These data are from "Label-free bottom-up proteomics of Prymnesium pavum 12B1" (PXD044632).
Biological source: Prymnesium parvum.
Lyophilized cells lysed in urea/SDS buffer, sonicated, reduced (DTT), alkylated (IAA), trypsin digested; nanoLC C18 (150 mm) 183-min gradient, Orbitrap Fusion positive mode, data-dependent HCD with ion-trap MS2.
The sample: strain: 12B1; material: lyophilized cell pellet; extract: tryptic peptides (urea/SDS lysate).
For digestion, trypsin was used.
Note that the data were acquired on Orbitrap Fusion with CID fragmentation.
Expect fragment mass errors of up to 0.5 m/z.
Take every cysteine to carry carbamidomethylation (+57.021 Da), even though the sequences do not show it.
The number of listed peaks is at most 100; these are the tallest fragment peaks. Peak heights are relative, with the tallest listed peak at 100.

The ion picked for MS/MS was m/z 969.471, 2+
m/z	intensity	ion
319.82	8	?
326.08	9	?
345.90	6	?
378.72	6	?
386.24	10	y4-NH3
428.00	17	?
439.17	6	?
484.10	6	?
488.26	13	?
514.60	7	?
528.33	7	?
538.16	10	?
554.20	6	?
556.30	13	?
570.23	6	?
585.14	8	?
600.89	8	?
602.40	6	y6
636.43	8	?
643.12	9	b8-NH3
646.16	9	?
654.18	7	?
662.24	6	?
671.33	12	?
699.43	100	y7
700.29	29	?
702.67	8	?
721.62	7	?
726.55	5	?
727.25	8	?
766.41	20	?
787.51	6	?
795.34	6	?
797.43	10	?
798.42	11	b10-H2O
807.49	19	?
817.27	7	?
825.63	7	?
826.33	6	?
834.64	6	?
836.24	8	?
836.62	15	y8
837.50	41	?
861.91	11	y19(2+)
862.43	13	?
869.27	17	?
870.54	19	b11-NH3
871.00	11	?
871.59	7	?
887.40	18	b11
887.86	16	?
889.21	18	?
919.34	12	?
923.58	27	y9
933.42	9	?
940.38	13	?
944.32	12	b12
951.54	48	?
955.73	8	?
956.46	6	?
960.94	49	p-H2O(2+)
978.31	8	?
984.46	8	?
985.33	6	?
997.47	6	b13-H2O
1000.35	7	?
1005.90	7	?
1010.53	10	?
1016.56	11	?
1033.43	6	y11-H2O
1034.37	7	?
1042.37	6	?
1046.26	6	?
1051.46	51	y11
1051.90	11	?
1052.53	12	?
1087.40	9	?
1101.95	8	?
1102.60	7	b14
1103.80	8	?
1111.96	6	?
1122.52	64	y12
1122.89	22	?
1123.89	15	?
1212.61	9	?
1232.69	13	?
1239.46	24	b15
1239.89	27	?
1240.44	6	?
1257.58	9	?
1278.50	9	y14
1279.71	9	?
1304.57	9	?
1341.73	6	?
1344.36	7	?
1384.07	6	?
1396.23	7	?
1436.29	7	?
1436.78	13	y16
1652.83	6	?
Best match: SGAASQGTGVAGASHPAQQGAK
Reliability: almost certain, 99%
Other possibilities: nothing close
Share of listed intensity explained: 36%
Bonds covered: 10 of 21
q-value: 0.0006
From protein: Apple domain-containing protein (AB1Y20_005108, A0AB34J5B5)
Taxon: Prymnesium parvum
Observed mass: 1936.927 Da